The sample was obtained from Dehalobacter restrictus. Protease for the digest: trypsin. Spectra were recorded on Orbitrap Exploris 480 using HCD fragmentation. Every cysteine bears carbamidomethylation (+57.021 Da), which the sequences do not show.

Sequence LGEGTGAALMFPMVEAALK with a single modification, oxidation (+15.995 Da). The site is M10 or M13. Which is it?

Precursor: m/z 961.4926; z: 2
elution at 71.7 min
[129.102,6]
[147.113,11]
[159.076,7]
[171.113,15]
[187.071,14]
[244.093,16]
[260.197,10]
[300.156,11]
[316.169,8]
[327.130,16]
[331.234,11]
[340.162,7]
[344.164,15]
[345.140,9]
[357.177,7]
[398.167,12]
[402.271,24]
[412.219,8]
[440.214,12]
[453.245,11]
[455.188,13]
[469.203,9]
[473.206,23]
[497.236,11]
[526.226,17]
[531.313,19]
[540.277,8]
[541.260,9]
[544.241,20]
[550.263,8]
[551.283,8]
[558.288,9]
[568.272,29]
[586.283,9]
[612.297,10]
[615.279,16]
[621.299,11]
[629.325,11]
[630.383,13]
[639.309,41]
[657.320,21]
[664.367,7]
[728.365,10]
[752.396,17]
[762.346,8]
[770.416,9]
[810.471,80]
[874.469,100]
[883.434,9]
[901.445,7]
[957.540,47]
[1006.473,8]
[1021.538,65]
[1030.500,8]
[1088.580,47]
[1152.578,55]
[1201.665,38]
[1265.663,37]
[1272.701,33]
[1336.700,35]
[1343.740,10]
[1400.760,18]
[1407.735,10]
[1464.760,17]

A modification at M13 accounts for y8 at 874.469, b10 at 901.445 and y9 at 1021.538, whereas one at M10 does not. The site turns out to be M13: LGEGTGAALMFPM(ox)VEAALK.

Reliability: 99%
Peak annotations: y8 (874.469), y8-CH4SO (810.471), y9 (1021.538), y10 (1152.578), y9-CH4SO (957.540), y10-CH4SO (1088.580), b8-H2O (639.309), y11-CH4SO (1201.665), y11 (1265.663), y12 (1336.700), y12-CH4SO (1272.701), b7-H2O (568.272), y4 (402.271), PM(ox)VE internal (473.206), b8 (657.320), PM(ox)VEA internal (544.241), y5 (531.313), y14-CH4SO (1400.760), y14 (1464.760), b9-H2O (752.396), PM(ox)VEAA internal (615.279), GEG internal (244.093), PM(ox)V internal (344.164), b2 (171.113), GE internal (187.071), y6 (630.383), b5-H2O (440.214), y1 (147.113), b3 (300.156), b6-H2O (497.236), a8 (629.325), y3 (331.234), y2 (260.197), y13 (1407.735), y13-CH4SO (1343.740), b10-H2O (883.434), b7 (586.283), a7 (558.288), GEGT internal (345.140), b11-H2O (1030.500), ALM internal (316.169), b10 (901.445), b4 (357.177), GT internal (159.076), y1-H2O (129.102)